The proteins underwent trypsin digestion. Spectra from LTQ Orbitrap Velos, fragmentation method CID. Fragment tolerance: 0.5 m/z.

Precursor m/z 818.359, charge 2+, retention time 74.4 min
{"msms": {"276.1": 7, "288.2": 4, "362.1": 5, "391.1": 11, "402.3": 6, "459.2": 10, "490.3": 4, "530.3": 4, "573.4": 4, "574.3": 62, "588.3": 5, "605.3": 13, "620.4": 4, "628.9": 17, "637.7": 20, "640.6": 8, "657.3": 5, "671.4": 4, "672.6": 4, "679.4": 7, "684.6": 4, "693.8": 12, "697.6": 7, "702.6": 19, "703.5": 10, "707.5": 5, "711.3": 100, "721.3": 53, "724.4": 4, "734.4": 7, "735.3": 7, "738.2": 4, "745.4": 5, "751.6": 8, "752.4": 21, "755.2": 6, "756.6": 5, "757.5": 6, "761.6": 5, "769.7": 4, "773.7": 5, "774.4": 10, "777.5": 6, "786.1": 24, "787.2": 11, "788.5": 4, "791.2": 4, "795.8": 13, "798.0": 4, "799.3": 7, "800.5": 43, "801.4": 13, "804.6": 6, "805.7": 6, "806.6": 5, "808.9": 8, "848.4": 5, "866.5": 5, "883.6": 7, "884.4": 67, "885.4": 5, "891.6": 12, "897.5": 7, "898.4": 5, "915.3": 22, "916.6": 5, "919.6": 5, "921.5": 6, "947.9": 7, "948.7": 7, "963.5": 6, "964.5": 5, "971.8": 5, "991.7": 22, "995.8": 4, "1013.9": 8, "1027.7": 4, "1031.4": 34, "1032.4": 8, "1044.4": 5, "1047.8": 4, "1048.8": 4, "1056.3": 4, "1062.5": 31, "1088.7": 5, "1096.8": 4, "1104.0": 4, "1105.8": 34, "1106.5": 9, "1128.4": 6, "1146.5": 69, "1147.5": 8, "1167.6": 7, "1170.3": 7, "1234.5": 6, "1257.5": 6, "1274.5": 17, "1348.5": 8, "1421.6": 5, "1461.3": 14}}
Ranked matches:
1. DVFQDFYM(+15.99)N(+0.98)GNLR: 98%
Modifications: oxidation on M8 and deamidation on N9 | Explained intensity: 52%
Explained peaks:
288.2 → y2
362.1 → b3
402.3 → y3
459.2 → y4
490.3 → b4
574.3 → y5
588.3 → b5-17
605.3 → b5
628.9 → y10-18(2+)
637.7 → y10(2+)
711.3 → y11(2+)
721.3 → y6
734.4 → b6-18
752.4 → b6
884.4 → y7
885.4 → y7 M+1
897.5 → b7-18
915.3 → b7
1031.4 → y8
1032.4 → y8 M+1
1044.4 → b8-18
1062.5 → b8
1146.5 → y9
1147.5 → y9 M+1
1234.5 → b10
1274.5 → y10
1348.5 → b11
1421.6 → y11